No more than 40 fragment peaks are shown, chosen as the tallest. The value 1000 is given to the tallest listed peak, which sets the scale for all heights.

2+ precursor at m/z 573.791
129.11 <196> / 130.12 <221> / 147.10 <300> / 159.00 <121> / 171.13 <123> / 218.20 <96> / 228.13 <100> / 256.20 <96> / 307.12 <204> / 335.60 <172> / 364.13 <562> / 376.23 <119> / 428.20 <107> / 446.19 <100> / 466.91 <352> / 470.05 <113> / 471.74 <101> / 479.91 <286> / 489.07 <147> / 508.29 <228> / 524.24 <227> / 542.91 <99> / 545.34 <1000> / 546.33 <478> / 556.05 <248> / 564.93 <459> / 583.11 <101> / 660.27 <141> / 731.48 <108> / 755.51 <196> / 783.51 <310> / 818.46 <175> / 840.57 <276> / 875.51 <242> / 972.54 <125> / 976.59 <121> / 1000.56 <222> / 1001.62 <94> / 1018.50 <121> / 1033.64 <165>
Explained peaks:
* 129.11 = y1-H2O
* 130.12 = y1-NH3
* 147.10 = y1
* 171.13 = b2
* 376.23 = y3
* 489.07 = y10++ or y4
* 564.93 = parent-H2O++
* 660.27 = y6
* 731.48 = y7
* 818.46 = y8
* 875.51 = y9
* 972.54 = a11
* 976.59 = y10
* 1000.56 = b11
* 1001.62 = b11 M+1
* 1033.64 = y11
Match: IGTGSANGLNDK
Estimated confidence: 99%
Modified residues: none
Intensity explained: 34%
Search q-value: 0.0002
Residues whose order the peaks leave open: N7-L9, N10-D11

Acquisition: The sample comes from Methylorubrum extorquens PA1. Conditions of this sample: strain: PA1; material: bacterial cells; setting: in planta (Arabidopsis thaliana phyllosphere). The proteins were cleaved with trypsin. Precursors were fragmented using HCD; instrument: Orbitrap Fusion. Fragment tolerance: 0.5 m/z.